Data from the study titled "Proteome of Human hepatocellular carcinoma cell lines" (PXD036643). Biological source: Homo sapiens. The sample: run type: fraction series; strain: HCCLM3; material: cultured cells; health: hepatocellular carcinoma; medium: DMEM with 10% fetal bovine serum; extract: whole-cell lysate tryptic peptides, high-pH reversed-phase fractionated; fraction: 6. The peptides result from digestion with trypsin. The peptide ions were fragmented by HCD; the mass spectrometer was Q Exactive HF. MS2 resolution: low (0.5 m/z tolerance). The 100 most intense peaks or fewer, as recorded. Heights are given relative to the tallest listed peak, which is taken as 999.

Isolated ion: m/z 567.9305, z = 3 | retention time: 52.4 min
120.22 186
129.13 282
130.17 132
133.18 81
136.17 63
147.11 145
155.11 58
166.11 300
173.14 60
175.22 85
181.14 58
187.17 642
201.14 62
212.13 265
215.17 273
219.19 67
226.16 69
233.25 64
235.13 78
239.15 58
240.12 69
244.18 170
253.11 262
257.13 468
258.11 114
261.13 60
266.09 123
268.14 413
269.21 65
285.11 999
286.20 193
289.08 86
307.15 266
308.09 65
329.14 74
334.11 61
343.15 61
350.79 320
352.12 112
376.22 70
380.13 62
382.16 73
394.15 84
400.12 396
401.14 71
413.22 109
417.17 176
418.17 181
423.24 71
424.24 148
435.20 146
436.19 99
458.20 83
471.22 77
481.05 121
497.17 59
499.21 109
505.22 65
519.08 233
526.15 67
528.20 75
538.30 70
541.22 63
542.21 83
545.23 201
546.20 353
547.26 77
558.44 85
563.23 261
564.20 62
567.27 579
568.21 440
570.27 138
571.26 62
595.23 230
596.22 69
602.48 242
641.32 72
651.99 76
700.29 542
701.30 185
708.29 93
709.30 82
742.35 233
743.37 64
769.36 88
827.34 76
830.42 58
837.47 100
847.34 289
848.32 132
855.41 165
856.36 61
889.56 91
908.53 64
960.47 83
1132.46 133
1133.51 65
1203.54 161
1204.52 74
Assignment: FHDVAGDIFHQQC(cam)K
Chance of being right: 99%
Explained intensity: 50%; Backbone bonds with an ion: 12 of 13; From protein: Glucose-6-phosphate 1-dehydrogenase (G6PD, P11413); Residues: 373-386; Taxon: Homo sapiens; Neutral mass: 1700.770 Da; Peptide ends: one end was not made by the enzyme; Residues the ladder does not order: F1-H2
Assigned peaks:
y1 +K: 147.11
y2 +C(cam): 307.15
y3 +Q: 435.20
y4 +Q: 563.23
y5 +H: 700.29
y5++: 350.79
y6 +F: 847.34
y6++: 424.24
y7 +I: 960.47
y8++ +D: 538.30
y9 +G: 1132.46
y10 +A: 1203.54
y10++: 602.48
y11++ +V: 651.99
b2 +FH: 285.11
b3 +D: 400.12
b4 +V: 499.21
b7 +AGD: 742.35
b8 +I: 855.41
y1-H2O: 129.13
y2-H2O: 289.08
y3-H2O: 417.17
y3-NH3: 418.17
y4-H2O: 545.23
y4-NH3: 546.20
y6-NH3: 830.42
b3-H2O: 382.16
a2: 257.13
a4: 471.22
a5: 542.21
b5 or b10++: 570.27
b3 isotope: 401.14
y4-NH3 isotope: 547.26
y4 isotope: 564.20
y5 isotope: 701.30
b7 isotope: 743.37
y6 isotope: 848.32
b8 isotope: 856.36
y9 isotope: 1133.51
y10 isotope: 1204.52